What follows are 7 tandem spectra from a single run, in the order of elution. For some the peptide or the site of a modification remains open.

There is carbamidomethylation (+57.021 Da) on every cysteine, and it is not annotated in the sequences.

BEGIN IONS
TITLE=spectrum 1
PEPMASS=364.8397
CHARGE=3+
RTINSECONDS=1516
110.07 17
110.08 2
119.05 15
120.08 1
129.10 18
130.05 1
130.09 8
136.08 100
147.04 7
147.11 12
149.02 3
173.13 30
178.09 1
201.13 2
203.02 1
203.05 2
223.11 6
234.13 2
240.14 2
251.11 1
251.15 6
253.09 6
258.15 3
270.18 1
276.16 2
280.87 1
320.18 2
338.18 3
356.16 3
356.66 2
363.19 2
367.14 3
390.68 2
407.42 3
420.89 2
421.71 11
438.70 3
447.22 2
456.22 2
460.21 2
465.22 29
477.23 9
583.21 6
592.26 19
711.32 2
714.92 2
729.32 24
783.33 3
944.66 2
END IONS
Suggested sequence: YSLHDNSEK, 99%
Explained peaks: 147.11 [y1]; 276.16 [y2]; 363.19 [y3]; 477.23 [y4]; 592.26 [y5]; 729.32 [y6]; 421.71 [y7(2+)]; 465.22 [y8(2+)]; 251.11 [b2]; 129.10 [y1-18]; 130.09 [y1-17]; 258.15 [y2-18]; 460.21 [y4-17]; 356.16 [y6-18(2+)]; 456.22 [y8-18(2+)]; 356.66 [b6-18(2+)]; 223.11 [a2]; 173.13 [internal SL-28]; 201.13 [internal SL]; 251.15 [internal LH]; 253.09 [internal HD]; 320.18 [internal SLH-18]; 338.18 [internal SLH]; 367.14 [internal HDN]; 110.07 [imm H]; 136.08 [imm Y]

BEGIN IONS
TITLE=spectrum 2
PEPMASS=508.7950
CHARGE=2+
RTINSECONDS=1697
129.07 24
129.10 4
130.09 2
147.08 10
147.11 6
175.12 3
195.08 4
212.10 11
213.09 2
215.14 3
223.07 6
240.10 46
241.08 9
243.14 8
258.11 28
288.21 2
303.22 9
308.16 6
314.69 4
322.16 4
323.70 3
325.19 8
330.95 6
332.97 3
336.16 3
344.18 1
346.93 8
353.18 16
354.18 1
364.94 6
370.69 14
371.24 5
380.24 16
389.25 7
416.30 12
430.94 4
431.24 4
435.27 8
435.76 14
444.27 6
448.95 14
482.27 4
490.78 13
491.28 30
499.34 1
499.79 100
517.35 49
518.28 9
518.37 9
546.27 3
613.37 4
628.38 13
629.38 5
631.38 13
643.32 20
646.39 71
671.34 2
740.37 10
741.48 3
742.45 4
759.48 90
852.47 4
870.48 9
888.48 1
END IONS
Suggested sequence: EQLETLRK, 90%
Explained peaks: 147.11 [y1]; 303.22 [y2]; 416.30 [y3]; 517.35 [y4]; 646.39 [y5]; 323.70 [y5(2+)]; 759.48 [y6]; 380.24 [y6(2+)]; 444.27 [y7(2+)]; 258.11 [b2]; 129.10 [y1-18]; 130.09 [y1-17]; 499.34 [y4-18]; 628.38 [y5-18]; 314.69 [y5-18(2+)]; 742.45 [y6-17]; 371.24 [y6-18(2+)]; 435.27 [y7-18(2+)]; 435.76 [y7-17(2+)]; 240.10 [b2-18]; 241.08 [b2-17]; 353.18 [b3-18]; 852.47 [b7-18]; 499.79 [prec-18(2+)]; 215.14 [internal TL]; 243.14 [internal LE]; 344.18 [internal LET]

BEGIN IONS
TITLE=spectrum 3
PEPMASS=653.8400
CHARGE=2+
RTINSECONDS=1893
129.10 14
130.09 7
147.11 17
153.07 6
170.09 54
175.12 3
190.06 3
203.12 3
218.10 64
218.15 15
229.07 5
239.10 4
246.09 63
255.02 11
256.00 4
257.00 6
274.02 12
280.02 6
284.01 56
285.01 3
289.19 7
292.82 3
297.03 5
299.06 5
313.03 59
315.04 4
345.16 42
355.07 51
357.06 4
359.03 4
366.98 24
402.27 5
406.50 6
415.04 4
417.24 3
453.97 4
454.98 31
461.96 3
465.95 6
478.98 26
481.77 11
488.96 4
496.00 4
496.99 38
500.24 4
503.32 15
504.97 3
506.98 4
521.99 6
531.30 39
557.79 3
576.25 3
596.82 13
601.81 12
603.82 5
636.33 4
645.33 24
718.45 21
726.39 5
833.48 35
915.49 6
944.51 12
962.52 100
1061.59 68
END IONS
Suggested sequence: NMVEDSKTLAAK, 99%
Explained peaks: 147.11 [y1]; 218.15 [y2]; 289.19 [y3]; 402.27 [y4]; 503.32 [y5]; 718.45 [y7]; 833.48 [y8]; 417.24 [y8(2+)]; 962.52 [y9]; 481.77 [y9(2+)]; 1061.59 [y10]; 531.30 [y10(2+)]; 596.82 [y11(2+)]; 246.09 [b2]; 345.16 [b3]; 129.10 [y1-18]; 130.09 [y1-17]; 944.51 [y9-18]; 229.07 [b2-17]; 218.10 [a2]; 645.33 [prec-17(2+)]

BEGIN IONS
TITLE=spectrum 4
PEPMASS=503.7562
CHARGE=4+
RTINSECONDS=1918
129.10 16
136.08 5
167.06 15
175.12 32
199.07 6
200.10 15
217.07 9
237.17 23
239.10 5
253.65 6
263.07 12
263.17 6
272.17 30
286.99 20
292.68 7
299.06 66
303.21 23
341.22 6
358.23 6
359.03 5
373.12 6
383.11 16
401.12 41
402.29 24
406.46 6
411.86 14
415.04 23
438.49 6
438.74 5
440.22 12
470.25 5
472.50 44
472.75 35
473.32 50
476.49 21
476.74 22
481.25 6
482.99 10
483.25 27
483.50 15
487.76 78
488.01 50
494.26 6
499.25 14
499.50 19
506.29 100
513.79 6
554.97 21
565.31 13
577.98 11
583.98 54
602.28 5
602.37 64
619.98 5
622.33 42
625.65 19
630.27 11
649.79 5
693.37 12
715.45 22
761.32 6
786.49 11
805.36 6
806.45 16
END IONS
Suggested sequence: M[Oxidation]DSGYRKDQEALEAVKR, 99%
Explained peaks: 175.12 [y1]; 303.21 [y2]; 402.29 [y3]; 473.32 [y4]; 237.17 [y4(2+)]; 602.37 [y5]; 715.45 [y6]; 358.23 [y6(2+)]; 786.49 [y7]; 554.97 [y14(3+)]; 583.98 [y15(3+)]; 622.33 [y16(3+)]; 263.07 [b2]; 292.68 [y5-18(2+)]; 513.79 [y9-17(2+)]; 199.07 [b2-64]; 487.76 [prec-64(4+)]; 499.25 [prec-18(4+)]; 499.50 [prec-17(4+)]; 136.08 [imm Y]; 488.01 [prec-64(4+)+i]

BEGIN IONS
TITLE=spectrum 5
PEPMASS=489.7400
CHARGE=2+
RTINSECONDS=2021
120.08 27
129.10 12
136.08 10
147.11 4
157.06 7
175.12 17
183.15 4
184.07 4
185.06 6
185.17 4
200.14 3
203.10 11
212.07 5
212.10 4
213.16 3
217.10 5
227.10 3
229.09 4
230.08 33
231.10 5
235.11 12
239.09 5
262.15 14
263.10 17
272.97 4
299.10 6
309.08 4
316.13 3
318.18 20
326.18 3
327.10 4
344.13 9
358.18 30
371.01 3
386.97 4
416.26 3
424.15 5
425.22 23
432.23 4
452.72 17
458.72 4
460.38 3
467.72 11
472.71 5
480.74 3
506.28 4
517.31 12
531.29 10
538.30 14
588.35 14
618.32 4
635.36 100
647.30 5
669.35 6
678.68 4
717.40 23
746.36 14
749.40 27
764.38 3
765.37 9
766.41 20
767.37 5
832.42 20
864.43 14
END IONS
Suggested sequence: NN[Deamidated]NPLYSR, 80%; alternatively N[Deamidated]NNPLYSR, 15%
Same sequence; the site is what is uncertain.
Explained peaks (top candidate): 175.12 [y1]; 262.15 [y2]; 425.22 [y3]; 538.30 [y4]; 635.36 [y5]; 318.18 [y5(2+)]; 749.40 [y6]; 864.43 [y7]; 230.08 [b2]; 344.13 [b3]; 212.07 [b2-18]; 327.10 [b3-17]; 424.15 [b4-17]; 316.13 [a3]; 212.10 [internal NP]; 136.08 [imm Y]

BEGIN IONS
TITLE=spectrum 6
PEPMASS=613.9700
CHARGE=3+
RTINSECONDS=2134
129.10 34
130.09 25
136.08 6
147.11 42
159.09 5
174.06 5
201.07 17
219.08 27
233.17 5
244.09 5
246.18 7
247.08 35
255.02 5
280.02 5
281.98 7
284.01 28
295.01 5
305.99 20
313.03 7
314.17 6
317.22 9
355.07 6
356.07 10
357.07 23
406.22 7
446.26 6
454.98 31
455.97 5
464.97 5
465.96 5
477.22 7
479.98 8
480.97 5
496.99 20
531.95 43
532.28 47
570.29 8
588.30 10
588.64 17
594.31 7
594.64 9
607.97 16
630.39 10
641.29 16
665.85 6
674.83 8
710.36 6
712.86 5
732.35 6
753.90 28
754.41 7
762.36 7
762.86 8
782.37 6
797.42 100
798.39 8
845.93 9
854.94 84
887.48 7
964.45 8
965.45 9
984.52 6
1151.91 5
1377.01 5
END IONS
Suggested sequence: MDSGYRKDQEALEAVK, 90%
Explained peaks: 147.11 [y1]; 246.18 [y2]; 317.22 [y3]; 446.26 [y4]; 630.39 [y6]; 887.48 [y8]; 753.90 [y13(2+)]; 797.42 [y14(2+)]; 531.95 [y14(3+)]; 854.94 [y15(2+)]; 570.29 [y15(3+)]; 247.08 [b2]; 477.22 [b8(2+)]; 641.29 [b11(2+)]; 762.36 [b13(2+)]; 129.10 [y1-18]; 130.09 [y1-17]; 984.52 [y9-18]; 845.93 [y15-18(2+)]; 219.08 [a2]; 607.97 [prec-18(3+)]; 244.09 [internal DQ]; 314.17 [internal EAL]; 136.08 [imm Y]; 532.28 [y14(3+)+i]; 762.86 [b13(2+)+i]

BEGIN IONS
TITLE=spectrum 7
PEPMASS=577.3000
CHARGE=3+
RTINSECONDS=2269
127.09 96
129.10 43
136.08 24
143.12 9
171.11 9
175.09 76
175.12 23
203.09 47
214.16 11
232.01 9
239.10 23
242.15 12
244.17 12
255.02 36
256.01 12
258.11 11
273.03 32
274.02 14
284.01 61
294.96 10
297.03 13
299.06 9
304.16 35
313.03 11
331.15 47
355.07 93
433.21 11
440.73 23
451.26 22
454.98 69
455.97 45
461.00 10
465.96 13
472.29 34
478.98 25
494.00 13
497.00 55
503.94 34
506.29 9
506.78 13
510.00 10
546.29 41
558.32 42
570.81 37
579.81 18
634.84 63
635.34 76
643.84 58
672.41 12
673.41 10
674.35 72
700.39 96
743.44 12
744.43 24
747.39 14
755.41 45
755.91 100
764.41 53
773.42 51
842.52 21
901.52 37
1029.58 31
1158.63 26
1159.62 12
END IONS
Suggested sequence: AMQIQEQKVQLEER, 90%
Explained peaks: 175.12 [y1]; 304.16 [y2]; 433.21 [y3]; 546.29 [y4]; 674.35 [y5]; 773.42 [y6]; 901.52 [y7]; 451.26 [y7(2+)]; 1029.58 [y8]; 1158.63 [y9]; 579.81 [y9(2+)]; 643.84 [y10(2+)]; 700.39 [y11(2+)]; 764.41 [y12(2+)]; 203.09 [b2]; 331.15 [b3]; 755.41 [y6-18]; 506.29 [y8-18(2+)]; 506.78 [y8-17(2+)]; 570.81 [y9-18(2+)]; 634.84 [y10-18(2+)]; 635.34 [y10-17(2+)]; 755.91 [y12-17(2+)]; 175.09 [a2]; 214.16 [internal QI-28]; 242.15 [internal QI]; 258.11 [internal QE]

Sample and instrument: This sample is of Homo sapiens origin. Protein digestion was performed with trypsin. Precursors were fragmented using HCD.